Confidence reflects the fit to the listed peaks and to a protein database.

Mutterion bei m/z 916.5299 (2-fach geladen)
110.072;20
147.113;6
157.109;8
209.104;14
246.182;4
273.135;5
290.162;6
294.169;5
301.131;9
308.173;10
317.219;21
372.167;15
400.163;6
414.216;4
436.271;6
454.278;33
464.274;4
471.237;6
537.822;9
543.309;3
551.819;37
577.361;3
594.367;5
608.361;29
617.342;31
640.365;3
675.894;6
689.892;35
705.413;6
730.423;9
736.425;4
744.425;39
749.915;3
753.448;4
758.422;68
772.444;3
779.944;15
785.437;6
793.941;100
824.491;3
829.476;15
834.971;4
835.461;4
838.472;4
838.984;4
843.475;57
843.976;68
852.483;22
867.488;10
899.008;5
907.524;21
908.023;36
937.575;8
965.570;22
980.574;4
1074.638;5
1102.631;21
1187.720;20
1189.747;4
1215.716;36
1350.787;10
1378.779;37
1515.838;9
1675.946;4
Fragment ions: 147.113 is y1+ +K | 246.182 is y2+ +V | 317.219 is y3+ +A | 454.278 is y4+ +H | 617.342 is y5+ +Y | 730.423 is y6+ +I | 867.488 is y7+ +H | 980.574 is y8+ +L | 1675.946 is y14+ | 838.472 is y14++ | 294.169 is b2+ +RH | 464.274 is b4+ +GI | 577.361 is b5+ +L | 705.413 is b6+ +Q | 852.483 is b7+ +F | 965.570 is b8+ +L | 1102.631 is b9+ +H | 551.819 is b9++ | 1215.716 is b10+ +I | 608.361 is b10++ | 1378.779 is b11+ +Y | 689.892 is b11++ | 1515.838 is b12+ +H | 758.422 is b12++ | 793.941 is b13++ +A | 843.475 is b14++ +V | 835.461 is b7-NH3+ | 543.309 is b9-NH3++ | 749.915 is b12-NH3++ | 824.491 is a7+ | 937.575 is a8+ | 1074.638 is a9+ | 1187.720 is a10+ | 1350.787 is a11+ | 907.524 is parent-H2O++ | 908.023 is parent-NH3++ | 209.104 is internal HA | 273.135 is internal YH-CO | 301.131 is internal YH | 308.173 is internal HGI | 372.167 is internal YHA | 414.216 is internal HIY | 471.237 is internal YHAV | 110.072 is Imm-H | 843.976 is b14++ iso1
First choice: RHGILQFLHIYHAVK 0.99
Mods: none | Molecular formula: C87H134N26O18 | Error: +4.5 ppm | Share of listed intensity explained: 85% | Bonds covered: 13 of 14 | Order not fixed by the main ion series: G3-I4

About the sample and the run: Taxonomy: Homo sapiens. The sample was digested using trypsin. Peptide fragmentation: HCD.